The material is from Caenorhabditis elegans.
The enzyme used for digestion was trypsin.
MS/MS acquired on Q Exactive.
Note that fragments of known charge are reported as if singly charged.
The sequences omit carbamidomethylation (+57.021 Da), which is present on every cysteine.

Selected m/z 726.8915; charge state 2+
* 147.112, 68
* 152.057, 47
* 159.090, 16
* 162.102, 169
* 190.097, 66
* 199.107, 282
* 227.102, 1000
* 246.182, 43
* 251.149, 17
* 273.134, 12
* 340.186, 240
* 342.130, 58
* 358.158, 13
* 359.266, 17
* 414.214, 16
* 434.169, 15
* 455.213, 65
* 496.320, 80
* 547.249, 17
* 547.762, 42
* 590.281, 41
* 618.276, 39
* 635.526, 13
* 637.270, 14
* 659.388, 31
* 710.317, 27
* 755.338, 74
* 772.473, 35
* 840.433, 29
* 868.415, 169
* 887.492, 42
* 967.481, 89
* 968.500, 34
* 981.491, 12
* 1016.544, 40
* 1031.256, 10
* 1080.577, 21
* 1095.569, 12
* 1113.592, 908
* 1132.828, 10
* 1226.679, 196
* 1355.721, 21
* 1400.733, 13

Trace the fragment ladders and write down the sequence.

The precursor is at m/z 726.8915, its charge is 2+, and its neutral mass is 1451.768 Da.

y series | from C-terminus | start H2O + H+ (19.018):
y1 147.112: +128.094 = K
y2 246.182: +99.070 = V
y3 359.266: +113.084 = L/I
y4 496.320: +137.054 = H
y5 659.388: +163.068 = Y
y6 772.473: +113.085 = L/I
y7 887.492: +115.019 = D
y8 1016.544: +129.052 = E
y9 1113.592: +97.048 = P
y10 1226.679: +113.087 = L/I
y11 1355.721: +129.042 = E
Interval from the last y ion to the full peptide (MH+): 97.05 = P

Take a proton (1.007) as the start and read the b series from the N-terminus:
b2 227.102: +226.095 = a mass that would fit E + P
b3 340.186: +113.084 = L/I

Sequence matched: PELPEDLYHLVK (theoretical mass 1451.766 Da). Caveat: nothing in these steps tells L from I.

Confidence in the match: 99%
Assigned peaks: 227.102 -> b_2; 1113.592 -> y_9; 199.107 -> a_2; 340.186 -> b_3; 1226.679 -> y_10; 496.320 -> y_4; 755.338 -> internal PEDLYH; 147.112 -> y_1; 455.213 -> internal LPED; 342.130 -> internal PED; 246.182 -> y_2; 547.762 -> b_9++; 887.492 -> y_7; 1016.544 -> y_8; 618.276 -> internal PEDLY; 772.473 -> y_6; 659.388 -> y_5; 1355.721 -> y_11; 359.266 -> y_3; 251.149 -> internal HL; 414.214 -> internal LYH; 358.158 -> internal EDL